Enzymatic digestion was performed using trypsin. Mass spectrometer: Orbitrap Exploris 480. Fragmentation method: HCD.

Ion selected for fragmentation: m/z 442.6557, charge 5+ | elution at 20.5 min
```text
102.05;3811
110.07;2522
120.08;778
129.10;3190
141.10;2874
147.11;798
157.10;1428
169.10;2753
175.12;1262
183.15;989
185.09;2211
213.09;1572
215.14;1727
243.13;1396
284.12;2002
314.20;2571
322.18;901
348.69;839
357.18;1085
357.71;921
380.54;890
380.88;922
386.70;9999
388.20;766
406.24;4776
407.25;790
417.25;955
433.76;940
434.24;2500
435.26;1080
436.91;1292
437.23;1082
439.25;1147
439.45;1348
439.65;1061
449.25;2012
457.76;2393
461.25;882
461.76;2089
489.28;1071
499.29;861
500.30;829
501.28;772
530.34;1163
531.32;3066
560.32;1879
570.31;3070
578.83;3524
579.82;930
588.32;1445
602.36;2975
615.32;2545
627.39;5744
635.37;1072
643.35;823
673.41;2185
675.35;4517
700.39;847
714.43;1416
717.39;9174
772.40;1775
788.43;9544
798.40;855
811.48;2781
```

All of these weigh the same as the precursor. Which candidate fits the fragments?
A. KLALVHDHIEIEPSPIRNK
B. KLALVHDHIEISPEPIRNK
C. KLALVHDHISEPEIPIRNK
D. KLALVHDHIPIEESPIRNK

KLALVHDHIEIEPSPIRNK, option A.

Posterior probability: 99%
Explained peaks:
ion	m/z
immonium E	102.05
immonium H	110.07
y1-H2O	129.10
y1	147.11
y5 2+	314.20
y6 2+	357.71
y7 2+	406.24
y3	417.25
prec-NH3 5+	439.25
prec-NH3 5+ 13C	439.45
prec-NH3 5+ 13C2	439.65
b8-NH3 2+	449.25
b8 2+	457.76
y8-H2O 2+	461.76
y4	530.34
b10-NH3 2+	570.31
b10 2+	578.83
y5	627.39
b11 2+	635.37
y6	714.43
y7	811.48